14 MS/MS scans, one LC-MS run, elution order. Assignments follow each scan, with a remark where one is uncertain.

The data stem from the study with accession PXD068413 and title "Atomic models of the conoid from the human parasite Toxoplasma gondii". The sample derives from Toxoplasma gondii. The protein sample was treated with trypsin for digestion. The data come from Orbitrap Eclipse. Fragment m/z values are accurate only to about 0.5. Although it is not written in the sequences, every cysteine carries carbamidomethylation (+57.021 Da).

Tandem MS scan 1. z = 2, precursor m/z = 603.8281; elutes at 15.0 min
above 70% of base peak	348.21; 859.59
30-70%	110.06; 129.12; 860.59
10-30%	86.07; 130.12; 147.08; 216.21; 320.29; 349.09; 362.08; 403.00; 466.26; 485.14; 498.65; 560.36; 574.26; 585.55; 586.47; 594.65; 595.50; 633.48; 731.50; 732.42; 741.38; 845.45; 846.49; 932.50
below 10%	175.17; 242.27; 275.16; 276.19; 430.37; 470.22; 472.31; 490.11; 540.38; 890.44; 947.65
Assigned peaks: 86.07: imm. L/I | 110.06: imm. H | 129.12: y1-H2O | 147.08: y1 | 275.16: y2 | 320.29: a3 | 348.21: b3 | 430.37: y8 2+ | 574.26: b5 | 633.48: y6 | 732.42: b7 | 845.45: b8 | 846.49: b8 isotope | 859.59: y8 | 860.59: y8 isotope | 932.50: b9
Ranked matches: {"(pyro)-QVHPETGISKK": "99%"}
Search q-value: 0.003; Stretches of unproven order: Q1-H3, P4-E5, T6-G7

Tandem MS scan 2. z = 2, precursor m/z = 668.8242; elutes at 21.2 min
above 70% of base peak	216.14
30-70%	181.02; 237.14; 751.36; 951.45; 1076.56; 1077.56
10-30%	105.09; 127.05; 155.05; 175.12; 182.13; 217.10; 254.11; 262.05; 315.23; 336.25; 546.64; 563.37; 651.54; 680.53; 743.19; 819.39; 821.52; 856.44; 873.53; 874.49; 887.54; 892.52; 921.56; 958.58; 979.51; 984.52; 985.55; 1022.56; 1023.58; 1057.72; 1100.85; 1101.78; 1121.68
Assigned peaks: 216.14: b2 | 315.23: b3 | 751.36: y6 | 951.45: y8 | 1022.56: y9 | 1023.58: y9 isotope | 1121.68: y10
Ranked matches: {"SQVASLAEQM(ox)EK": "90%"}
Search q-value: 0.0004; Protein's organism: Toxoplasma gondii; Stretches of unproven order: S1-Q2, S5-L6, A7-K12

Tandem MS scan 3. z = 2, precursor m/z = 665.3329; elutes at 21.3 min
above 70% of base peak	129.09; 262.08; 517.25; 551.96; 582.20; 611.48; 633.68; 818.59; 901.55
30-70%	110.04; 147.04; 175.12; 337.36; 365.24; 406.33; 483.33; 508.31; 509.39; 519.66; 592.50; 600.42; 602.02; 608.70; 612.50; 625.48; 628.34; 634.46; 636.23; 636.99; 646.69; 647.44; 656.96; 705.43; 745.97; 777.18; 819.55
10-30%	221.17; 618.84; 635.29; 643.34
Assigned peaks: 110.04: imm. H | 129.09: b2 | 175.12: y1 | 262.08: y2 | 365.24: b4 | 483.33: y9 2+ | 551.96: y10 2+ | 592.50: y6 or y11-H2O 2+ | 625.48: b6 | 705.43: y7 | 818.59: y8 | 819.55: y8 isotope
Ranked matches: {"GAVHM(ox)LLGGTDSR": "99%"}
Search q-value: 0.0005; Protein's organism: Toxoplasma gondii; Stretches of unproven order: G1-A2, L7-D11

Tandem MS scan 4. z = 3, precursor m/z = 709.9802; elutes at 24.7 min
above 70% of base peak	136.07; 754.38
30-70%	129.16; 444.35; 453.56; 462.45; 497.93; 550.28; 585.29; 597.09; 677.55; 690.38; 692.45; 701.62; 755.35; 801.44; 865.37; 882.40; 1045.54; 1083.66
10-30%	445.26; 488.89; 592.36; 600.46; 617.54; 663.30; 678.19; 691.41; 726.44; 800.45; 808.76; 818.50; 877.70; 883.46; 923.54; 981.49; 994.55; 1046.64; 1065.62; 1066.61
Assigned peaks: 129.16: y1-H2O | 136.07: imm. Y | 444.35: b4-H2O | 462.45: b4 or b9-H2O 2+ | 497.93: b10-H2O 2+ | 550.28: y4 | 592.36: b5-NH3 | 754.38: y6 | 755.35: y6 isotope | 865.37: y7-NH3 | 882.40: y7 | 923.54: b9-H2O | 994.55: b10-H2O | 1045.54: y8 | 1046.64: y8 isotope | 1065.62: b11-H2O | 1066.61: b11-NH3 | 1083.66: b11
Ranked matches: {"QPHVFASSSAAYQGM(ox)CNEK": "90%"}
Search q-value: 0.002; Protein's organism: Toxoplasma gondii; Stretches of unproven order: Q1-A11, G14-M15, C16-K19

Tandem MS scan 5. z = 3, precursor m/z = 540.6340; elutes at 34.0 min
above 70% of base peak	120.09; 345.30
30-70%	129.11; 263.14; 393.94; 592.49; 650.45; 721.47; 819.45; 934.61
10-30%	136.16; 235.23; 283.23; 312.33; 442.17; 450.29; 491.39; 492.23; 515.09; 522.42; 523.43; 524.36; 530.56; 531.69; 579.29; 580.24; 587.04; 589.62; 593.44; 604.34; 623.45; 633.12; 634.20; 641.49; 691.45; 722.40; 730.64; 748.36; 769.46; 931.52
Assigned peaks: 129.11: b2 | 345.30: b7 2+ | 393.94: b8 2+ | 450.29: b9 2+ | 492.23: y4 | 515.09: y10 2+ | 579.29: y5 | 592.49: b6 | 593.44: b6 isotope | 650.45: y6 | 721.47: y7 | 722.40: y7 isotope | 931.52: y9
Ranked matches: {"AGPRPLPPLAASETSR": "99%"}
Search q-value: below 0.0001; Protein's organism: Toxoplasma gondii; Stretches of unproven order: A1-G2, P3-L6, E13-R16

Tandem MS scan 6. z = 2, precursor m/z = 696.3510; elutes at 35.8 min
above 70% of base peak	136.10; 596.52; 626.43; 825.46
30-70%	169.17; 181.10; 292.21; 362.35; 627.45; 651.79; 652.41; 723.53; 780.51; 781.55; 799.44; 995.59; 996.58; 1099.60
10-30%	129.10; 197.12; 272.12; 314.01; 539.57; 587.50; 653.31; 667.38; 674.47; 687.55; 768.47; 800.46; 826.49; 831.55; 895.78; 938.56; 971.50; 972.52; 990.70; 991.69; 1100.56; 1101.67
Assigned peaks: 587.50: y12-H2O 2+ | 596.52: y5 or y12 2+ | 667.38: y6 | 687.55: parent-H2O 2+ | 768.47: y7 | 825.46: y8 | 826.49: y8 isotope | 938.56: y9 | 995.59: y10 | 996.58: y10 isotope
Ranked matches: {"LSPVGLGTASSCSR": "90%"}
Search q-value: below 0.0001; Protein's organism: Toxoplasma gondii; Stretches of unproven order: L1-V4, A9-R14

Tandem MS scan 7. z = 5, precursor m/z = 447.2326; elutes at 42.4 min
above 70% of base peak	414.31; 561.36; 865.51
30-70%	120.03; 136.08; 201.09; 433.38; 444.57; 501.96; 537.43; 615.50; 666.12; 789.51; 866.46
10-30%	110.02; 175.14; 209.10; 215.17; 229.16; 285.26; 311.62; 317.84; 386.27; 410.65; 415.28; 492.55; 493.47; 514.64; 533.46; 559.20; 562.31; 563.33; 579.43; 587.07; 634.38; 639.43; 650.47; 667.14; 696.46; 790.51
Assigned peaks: 110.02: imm. H | 120.03: imm. F | 175.14: y1 | 285.26: b2 | 410.65: y11 3+ | 414.31: b3 | 415.28: b3 isotope | 433.38: y7 2+ | 444.57: y12 3+ | 501.96: y8 2+ | 537.43: y9 2+ | 561.36: b4 | 562.31: b4 isotope | 587.07: y10 2+ | 615.50: y11 2+ | 639.43: y5 | 666.12: y12 2+ | 789.51: b6 | 790.51: b6 isotope | 865.51: y7 | 866.46: y7 isotope
Ranked matches: {"RQEFLDLTGVAHPEQHAQR": "99%"}
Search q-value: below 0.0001; Protein's organism: Toxoplasma gondii; Stretches of unproven order: R1-Q2, L5-D6, P13-E14, Q15-Q18

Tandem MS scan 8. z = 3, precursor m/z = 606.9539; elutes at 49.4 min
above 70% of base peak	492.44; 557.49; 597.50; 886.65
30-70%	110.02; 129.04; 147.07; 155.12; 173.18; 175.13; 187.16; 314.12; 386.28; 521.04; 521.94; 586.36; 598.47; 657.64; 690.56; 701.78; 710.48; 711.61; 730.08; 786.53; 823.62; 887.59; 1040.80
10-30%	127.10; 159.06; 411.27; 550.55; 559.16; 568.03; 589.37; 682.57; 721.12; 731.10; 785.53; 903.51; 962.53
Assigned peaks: 110.02: imm. H | 147.07: a2 | 175.13: y1 or b2 | 411.27: y3 | 492.44: y4-H2O | 597.50: y5 | 657.64: y12 2+ | 701.78: y13 2+ | 710.48: y6 | 721.12: y14-H2O 2+ | 730.08: y14 2+ | 785.53: y15-H2O 2+ | 823.62: y7
Ranked matches: {"SSGEGSSDSDSLLSVVHR": "90%"}
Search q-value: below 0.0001; Protein's organism: Toxoplasma gondii; Stretches of unproven order: S1-E4, S7-S11, S14-V15, V16-R18

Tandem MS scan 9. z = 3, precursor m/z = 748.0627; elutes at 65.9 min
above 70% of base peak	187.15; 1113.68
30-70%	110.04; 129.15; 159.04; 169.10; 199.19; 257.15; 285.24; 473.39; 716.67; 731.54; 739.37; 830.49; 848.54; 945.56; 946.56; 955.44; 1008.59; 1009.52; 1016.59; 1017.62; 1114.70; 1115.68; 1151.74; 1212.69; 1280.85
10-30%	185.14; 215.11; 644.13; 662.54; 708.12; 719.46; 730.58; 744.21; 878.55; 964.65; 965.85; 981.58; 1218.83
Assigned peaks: 110.04: imm. H | 129.15: y1-H2O | 473.39: b10 2+ or y8 2+ | 662.54: b7 | 719.46: y6 | 830.49: y7-H2O or b9-H2O | 848.54: b9 or y7 | 945.56: y8 or b10 | 1016.59: y9 | 1017.62: y9 isotope | 1113.68: y10 | 1114.70: y10 isotope
Ranked matches: {"HPAIATASVPALPAPETLNDEK": "90%"}
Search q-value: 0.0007; Protein's organism: Toxoplasma gondii; Stretches of unproven order: H1-A7, S8-L12, A14-E16, T17-K22

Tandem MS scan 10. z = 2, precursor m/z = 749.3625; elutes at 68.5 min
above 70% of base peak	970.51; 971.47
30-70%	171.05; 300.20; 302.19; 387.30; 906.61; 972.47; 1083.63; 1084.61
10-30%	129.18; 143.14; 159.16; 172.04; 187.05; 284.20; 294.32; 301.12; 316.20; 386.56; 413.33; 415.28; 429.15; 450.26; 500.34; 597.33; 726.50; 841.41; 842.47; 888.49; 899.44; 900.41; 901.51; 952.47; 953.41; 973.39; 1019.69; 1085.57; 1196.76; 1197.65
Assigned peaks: 129.18: y1-H2O | 159.16: a2 | 187.05: b2 | 284.20: b3-H2O | 294.32: y2 | 302.19: b3 | 387.30: a4 | 415.28: b4 | 450.26: y4 | 500.34: a5 | 597.33: y5 | 726.50: y6 | 841.41: y7 | 842.47: y7 isotope | 901.51: b8 | 952.47: y8-H2O | 970.51: y8 | 1083.63: y9 | 1196.76: y10
Ranked matches: {"VSDLIEDEFGVM(ox)K": "99%"}
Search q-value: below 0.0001; Protein's organism: Toxoplasma gondii; Stretches of unproven order: V1-S2, G10-V11, M12-K13

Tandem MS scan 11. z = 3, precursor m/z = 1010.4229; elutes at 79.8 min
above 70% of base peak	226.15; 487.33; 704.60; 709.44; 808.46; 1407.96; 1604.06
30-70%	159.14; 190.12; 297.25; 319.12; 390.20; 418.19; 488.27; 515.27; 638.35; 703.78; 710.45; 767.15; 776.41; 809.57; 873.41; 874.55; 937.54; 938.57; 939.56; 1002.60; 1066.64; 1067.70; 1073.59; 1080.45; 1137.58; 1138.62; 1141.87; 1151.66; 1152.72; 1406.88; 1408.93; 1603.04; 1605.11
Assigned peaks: 638.35: y6 | 709.44: y7 | 808.46: y8 | 809.57: y8 isotope | 874.55: b18-H2O 2+ | 937.54: y9 | 1066.64: y10
Ranked matches: {"GDTEAQSGTGDDSDFPQGVVEEVADM(ox)SGGR": "60%"}

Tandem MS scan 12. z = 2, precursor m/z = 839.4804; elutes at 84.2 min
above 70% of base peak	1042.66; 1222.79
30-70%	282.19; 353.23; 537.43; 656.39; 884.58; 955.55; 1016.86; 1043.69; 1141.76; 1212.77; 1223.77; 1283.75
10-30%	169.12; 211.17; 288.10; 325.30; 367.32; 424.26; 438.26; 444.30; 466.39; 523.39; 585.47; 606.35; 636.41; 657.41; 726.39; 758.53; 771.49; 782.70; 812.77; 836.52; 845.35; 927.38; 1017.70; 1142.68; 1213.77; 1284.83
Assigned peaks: 211.17: b2 | 282.19: b3 | 367.32: a4 | 466.39: b5 | 537.43: b6 | 585.47: y5 | 636.41: b7 | 656.39: y6 | 657.41: y6 isotope | 771.49: y7 | 884.58: y8 | 955.55: y9 | 1042.66: y10 | 1043.69: y10 isotope | 1141.76: y11 | 1142.68: y11 isotope | 1212.77: y12 | 1213.77: y12 isotope | 1283.75: y13 | 1284.83: y13 isotope
Ranked matches: {"LPALAAVSAIDAPAELR": "99%"}
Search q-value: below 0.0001; Protein's organism: Toxoplasma gondii; Stretches of unproven order: L1-P2, P13-R17

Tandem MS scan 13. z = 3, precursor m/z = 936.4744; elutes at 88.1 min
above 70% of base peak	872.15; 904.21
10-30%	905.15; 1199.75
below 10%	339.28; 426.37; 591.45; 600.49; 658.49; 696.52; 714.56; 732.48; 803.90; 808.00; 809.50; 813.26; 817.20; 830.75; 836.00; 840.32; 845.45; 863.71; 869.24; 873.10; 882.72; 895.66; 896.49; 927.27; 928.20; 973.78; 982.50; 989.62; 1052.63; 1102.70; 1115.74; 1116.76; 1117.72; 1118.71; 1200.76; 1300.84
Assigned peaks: 600.49: y12 2+ | 732.48: b7 | 813.26: y16 2+ | 845.45: b8 | 989.62: y10 | 1052.63: b10-H2O | 1102.70: y11 | 1199.75: y12 | 1200.76: y12 isotope | 1300.84: y13
Ranked matches: {"ELDASSELPQLPVQTPLGNSAEVAADR": "90%"}
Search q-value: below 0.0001; Protein's organism: Toxoplasma gondii; Stretches of unproven order: E1-E7, P9-L11, P12-Q14, G18-R27

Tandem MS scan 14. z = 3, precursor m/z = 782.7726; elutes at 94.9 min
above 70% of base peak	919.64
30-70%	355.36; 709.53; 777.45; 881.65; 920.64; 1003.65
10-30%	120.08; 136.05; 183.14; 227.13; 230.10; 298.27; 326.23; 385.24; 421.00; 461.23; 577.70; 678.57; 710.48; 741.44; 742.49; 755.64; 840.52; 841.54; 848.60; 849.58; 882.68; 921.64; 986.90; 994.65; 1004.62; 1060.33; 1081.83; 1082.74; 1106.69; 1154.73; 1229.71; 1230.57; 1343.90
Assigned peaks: 120.08: imm. F | 136.05: imm. Y | 355.36: y6 2+ | 421.00: b8 2+ | 709.53: y6 | 710.48: y6 isotope | 741.44: b7 | 840.52: b8 | 841.54: b8 isotope | 919.64: y8 | 920.64: y8 isotope | 1003.65: b9 | 1004.62: b9 isotope | 1229.71: b11 | 1230.57: b11 isotope | 1343.90: y12
Ranked matches: {"HAFSLGQVYPEVVPLPPVLQR": "90%"}
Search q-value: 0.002; Protein's organism: Toxoplasma gondii; Stretches of unproven order: H1-Q7, P10-E11, P14-L15, P16-R21